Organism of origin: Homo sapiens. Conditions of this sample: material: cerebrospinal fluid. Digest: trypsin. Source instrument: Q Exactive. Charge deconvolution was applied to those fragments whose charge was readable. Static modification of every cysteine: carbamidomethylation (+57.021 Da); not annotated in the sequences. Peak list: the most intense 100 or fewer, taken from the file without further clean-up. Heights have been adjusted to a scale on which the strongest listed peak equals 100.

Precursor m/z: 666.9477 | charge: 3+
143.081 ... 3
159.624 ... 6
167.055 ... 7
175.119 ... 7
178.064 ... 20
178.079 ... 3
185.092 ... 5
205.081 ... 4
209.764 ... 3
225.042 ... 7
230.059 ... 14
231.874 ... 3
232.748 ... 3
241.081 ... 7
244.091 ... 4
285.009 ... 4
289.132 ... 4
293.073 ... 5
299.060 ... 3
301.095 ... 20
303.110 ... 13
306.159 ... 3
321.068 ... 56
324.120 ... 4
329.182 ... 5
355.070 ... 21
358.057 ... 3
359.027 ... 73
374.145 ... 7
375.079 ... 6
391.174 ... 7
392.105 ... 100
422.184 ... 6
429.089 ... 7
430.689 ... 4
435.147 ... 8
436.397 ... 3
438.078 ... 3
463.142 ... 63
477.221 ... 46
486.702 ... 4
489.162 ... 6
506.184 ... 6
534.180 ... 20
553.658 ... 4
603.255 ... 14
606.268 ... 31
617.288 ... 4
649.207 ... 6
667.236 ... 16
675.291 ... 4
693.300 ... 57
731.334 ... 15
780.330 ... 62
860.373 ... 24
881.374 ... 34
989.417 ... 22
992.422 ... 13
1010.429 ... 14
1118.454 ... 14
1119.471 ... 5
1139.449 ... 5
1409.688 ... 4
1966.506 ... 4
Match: KAENSSNEEETSSEGNMR [confident]
Elemental formula: C75H123N25O37S
Calculated monoisotopic mass: 1997.8232 Da
Precursor error: -1.0 ppm
From protein: SPARC-like protein 1 (SPARCL1, Q14515)
Location: 409-426
Precursor neutral mass: 1997.821 Da
Fragment ions: y1 175.12; y2 306.16; y4 477.22; y5 606.27; y6 693.30; y7 780.33; y8 881.37; y9 1010.43; y10 1139.45; b3 329.18; b6 617.29; b7 731.33; b8 860.37; b8^2 430.69; b9 989.42; b10 1118.45; y2-NH3 289.13; y6-H2O 675.29; y9-H2O 992.42; b8-NH3^2 422.18; b9-NH3^2 486.70; internal-EN 244.09; internal-GNM 303.11